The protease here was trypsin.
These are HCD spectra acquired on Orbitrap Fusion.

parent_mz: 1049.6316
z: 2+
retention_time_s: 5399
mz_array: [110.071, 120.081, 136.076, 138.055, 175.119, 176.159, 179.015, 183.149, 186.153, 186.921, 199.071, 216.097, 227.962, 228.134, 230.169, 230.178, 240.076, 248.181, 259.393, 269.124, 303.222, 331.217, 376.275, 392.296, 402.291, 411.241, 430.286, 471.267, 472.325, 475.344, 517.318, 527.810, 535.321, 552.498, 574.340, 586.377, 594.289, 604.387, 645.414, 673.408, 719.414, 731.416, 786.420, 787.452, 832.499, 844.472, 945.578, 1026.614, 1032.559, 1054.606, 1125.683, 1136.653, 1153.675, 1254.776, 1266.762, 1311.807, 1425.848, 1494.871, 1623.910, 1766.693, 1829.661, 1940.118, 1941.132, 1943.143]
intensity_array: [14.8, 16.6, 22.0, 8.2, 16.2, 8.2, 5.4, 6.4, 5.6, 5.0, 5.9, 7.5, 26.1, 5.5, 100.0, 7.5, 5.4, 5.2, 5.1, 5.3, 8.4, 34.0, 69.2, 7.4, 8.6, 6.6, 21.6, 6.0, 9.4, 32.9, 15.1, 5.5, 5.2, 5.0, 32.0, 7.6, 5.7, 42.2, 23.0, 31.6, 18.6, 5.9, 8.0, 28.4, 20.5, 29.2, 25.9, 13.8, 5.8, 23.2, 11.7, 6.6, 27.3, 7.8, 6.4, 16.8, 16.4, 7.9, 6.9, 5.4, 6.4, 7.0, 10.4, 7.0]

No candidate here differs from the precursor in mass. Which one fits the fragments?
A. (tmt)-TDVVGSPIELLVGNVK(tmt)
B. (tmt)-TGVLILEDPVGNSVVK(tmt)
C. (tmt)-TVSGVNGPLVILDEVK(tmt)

(tmt)-TVSGVNGPLVILDEVK(tmt), candidate C.

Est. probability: 0.99
Peak assignments: 376.28 = y1, 475.34 = y2, 604.39 = y3, 719.41 = y4, 832.50 = y5, 945.58 = y6, 1254.78 = y9, 1311.81 = y10, 1425.85 = y11, 331.22 = b1, 430.29 = b2, 517.32 = b3, 574.34 = b4, 673.41 = b5, 787.45 = b6, 844.47 = b7, 1054.61 = b9, 1153.68 = b10, 1266.76 = b11, 1494.87 = b13, 1623.91 = b14, 586.38 = y3-H2O, 1136.65 = b10-NH3, 303.22 = a1, 402.29 = a2, 645.41 = a5, 1026.61 = a9, 1125.68 = a10, 269.12 = internal NGP, 230.17 = tag ion